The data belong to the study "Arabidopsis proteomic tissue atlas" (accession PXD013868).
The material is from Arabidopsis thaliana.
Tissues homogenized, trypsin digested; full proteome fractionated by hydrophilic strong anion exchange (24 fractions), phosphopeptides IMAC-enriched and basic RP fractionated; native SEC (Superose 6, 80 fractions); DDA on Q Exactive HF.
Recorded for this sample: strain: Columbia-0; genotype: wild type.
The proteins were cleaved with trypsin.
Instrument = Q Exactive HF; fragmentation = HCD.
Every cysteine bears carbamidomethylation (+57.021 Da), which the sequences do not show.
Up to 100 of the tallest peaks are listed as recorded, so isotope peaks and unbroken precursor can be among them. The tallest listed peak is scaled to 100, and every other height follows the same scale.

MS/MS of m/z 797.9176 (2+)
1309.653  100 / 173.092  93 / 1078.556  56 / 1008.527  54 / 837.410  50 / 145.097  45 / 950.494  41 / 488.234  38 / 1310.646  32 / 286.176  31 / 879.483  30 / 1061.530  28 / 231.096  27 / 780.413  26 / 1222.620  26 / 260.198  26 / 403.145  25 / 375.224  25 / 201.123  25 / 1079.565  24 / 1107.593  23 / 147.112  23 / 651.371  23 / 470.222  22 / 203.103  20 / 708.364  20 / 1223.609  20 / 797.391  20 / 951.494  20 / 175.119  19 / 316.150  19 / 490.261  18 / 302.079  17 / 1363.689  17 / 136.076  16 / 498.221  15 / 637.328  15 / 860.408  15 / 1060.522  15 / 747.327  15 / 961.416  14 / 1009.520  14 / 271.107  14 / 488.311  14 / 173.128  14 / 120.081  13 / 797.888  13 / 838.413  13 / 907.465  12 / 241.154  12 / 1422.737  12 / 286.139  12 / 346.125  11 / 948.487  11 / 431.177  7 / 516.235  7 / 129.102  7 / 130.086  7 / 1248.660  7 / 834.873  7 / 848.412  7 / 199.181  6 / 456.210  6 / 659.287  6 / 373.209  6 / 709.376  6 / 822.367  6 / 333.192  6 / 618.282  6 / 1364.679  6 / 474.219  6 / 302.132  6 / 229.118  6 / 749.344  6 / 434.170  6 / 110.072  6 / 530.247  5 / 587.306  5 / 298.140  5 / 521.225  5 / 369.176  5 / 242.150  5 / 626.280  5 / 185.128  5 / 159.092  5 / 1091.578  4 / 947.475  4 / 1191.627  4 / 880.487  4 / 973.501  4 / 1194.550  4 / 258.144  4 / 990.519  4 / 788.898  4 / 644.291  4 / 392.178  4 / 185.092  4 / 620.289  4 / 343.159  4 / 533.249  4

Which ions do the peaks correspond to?
129.102 [y_1-H2O]; 130.086 [y_1-NH3]; 136.076 [immonium Y]; 145.097 [a_2]; 147.112 [y_1]; 173.092 [b_2]; 173.128 [int. IS-CO]; 185.128 [int. AI]; 201.123 [int. IS]; 229.118 [int. VE]; 260.198 [y_2]; 286.176 [b_3]; 298.140 [int. ISD-H2O]; 302.132 [int. SDV]; 316.150 [int. ISD]; 373.209 [b_4]; 375.224 [y_3]; 431.177 [int. SDVE]; 470.222 [b_5-H2O]; 488.234 [b_5]; 488.311 [y_4]; 521.225 [int. EVEY]; 587.306 [b_6]; 651.371 [y_5]; 780.413 [y_6]; 879.483 [y_7]; 880.487 [y_7+i]; 990.519 [y_8-H2O]; 1008.527 [y_8]; 1107.593 [y_9]; 1222.620 [y_10]; 1309.653 [y_11]; 1310.646 [y_11+i]; 1422.737 [y_12]

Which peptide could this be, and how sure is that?
TAISDVEVEYIDIK 0.99
Apparently also in the isolation window: TEDGIQIEAFSLDR, 2+, precursor 797.39. Ions: 175.119 [y_1]; 231.096 [b_2]; 346.125 [b_3]; 403.145 [b_4]; 490.261 [y_4]; 637.328 [y_5]; 644.291 [b_6]; 708.364 [y_6]; 837.410 [y_7]; 950.494 [y_8]; 1078.556 [y_9]; 1248.660 [y_11]; 1363.689 [y_12]